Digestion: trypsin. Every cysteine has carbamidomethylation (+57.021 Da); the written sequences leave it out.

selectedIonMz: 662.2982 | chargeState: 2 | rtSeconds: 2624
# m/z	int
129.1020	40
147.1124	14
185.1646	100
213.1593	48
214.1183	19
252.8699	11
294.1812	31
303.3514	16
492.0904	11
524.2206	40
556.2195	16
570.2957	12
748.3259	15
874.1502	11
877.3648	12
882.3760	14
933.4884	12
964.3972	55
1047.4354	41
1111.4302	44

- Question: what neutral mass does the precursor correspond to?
  The m/z less the proton mass (1.00728), all multiplied by 2, is 1322.582 Da.

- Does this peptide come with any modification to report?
  Yes, the peptide carries oxidation on M3.

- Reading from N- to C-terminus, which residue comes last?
  Lysine [K].

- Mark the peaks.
  147.1124 -> y1 +K; 294.1812 -> y2 +F; 748.3259 -> y6; 877.3648 -> y7 +E; 964.3972 -> y8 +S; 1111.4302 -> y9 +M(ox); 556.2195 -> y9^2; 213.1593 -> b2 +LV; 129.1020 -> y1-18; 1047.4354 -> y9-64; 524.2206 -> y9-64^2; 185.1646 -> a2

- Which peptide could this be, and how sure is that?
  LVM(ox)SEDSHDFK - confident

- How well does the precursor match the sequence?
  m/z (calc) = 662.2979; error = +0.4 ppm.

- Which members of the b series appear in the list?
  b2.